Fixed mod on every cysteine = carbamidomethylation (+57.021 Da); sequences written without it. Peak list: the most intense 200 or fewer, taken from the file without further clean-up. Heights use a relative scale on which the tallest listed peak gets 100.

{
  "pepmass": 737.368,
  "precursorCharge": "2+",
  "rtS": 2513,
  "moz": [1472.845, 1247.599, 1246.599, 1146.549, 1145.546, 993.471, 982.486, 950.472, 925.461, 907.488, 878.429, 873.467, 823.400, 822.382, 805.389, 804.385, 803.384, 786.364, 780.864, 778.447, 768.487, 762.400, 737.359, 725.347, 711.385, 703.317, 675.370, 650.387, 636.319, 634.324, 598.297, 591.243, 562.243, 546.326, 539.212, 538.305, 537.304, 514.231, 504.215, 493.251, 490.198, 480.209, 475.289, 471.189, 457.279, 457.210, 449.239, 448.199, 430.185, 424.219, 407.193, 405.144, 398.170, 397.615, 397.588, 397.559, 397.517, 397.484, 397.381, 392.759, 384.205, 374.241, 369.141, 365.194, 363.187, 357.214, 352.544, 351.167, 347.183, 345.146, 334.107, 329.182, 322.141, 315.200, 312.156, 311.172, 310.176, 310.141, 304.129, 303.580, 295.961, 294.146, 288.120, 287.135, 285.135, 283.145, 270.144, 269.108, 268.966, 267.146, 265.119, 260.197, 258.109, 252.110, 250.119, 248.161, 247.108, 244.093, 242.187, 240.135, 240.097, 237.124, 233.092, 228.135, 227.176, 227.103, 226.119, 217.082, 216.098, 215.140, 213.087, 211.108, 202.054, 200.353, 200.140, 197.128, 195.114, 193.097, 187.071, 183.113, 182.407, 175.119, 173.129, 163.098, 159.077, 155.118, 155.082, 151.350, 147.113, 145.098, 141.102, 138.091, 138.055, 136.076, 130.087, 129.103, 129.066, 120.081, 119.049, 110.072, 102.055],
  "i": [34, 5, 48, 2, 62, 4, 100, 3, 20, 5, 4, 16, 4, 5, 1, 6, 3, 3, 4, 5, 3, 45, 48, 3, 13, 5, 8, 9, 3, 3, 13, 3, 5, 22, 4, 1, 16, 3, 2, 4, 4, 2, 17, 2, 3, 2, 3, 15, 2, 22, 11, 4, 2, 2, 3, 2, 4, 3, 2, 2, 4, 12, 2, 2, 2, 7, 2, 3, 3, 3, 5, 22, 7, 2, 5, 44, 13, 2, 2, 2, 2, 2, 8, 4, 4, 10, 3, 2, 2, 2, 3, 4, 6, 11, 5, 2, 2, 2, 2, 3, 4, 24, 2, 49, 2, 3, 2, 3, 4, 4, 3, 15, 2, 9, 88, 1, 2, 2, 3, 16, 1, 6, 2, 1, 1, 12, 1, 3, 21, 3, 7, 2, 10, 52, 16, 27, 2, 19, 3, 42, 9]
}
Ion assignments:
- y1, 147.113
- y2, 260.197
- y3, 374.241
- y4, 475.289
- y5, 546.326
- y6, 675.370
- y7, 762.400
- y8, 925.461
- y9, 982.486
- y10, 1145.546
- y11, 1246.599
- b2, 228.135
- b3, 329.182
- y1-H2O, 129.103
- y1-NH3, 130.087
- y2-H2O, 242.187
- y3-NH3, 357.214
- y4-H2O, 457.279
- b2-NH3, 211.108
- b3-H2O, 311.172
- b3-NH3, 312.156
- a2, 200.140
- internal-LT-H2O, 197.128
- internal-LT, 215.140
- internal-TN, 216.098
- internal-SE, 217.082
- internal-TY-CO, 237.124
- internal-TY-H2O, 247.108
- internal-TY, 265.119
- internal-ATN, 287.135
- internal-SEA, 288.120
- internal-TYG-H2O, 304.129
- internal-TYG, 322.141
- internal-YGYS, 471.189
- immonium E, 102.055
- immonium Y, 136.076
- y10 13C, 1146.549
- y11 13C, 1247.599
Hits: {"NLTYGYSEATNIK": "99%"}
Elemental formula: C65H100N16O23
Calculated mass: 1472.7147 Da
Order not fixed by the main ion series: N1-L2
Probably mixed in: YFHNLQKDEQEQILNYK [z=3] - y2 310.176, y3 424.219, b3 448.199, y4 537.304, b4 562.243, y5 650.387, y6 778.447, b6 803.384, y7 907.488

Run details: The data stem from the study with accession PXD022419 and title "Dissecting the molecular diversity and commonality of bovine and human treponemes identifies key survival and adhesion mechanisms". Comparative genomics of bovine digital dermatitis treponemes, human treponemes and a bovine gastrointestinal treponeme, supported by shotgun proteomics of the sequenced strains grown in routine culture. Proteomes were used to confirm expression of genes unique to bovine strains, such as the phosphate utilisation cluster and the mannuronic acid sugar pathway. Sample conditions: organism: Treponema phagedenis; material: cell pellet. The sample was digested using trypsin. The measurements were made on Q Exactive.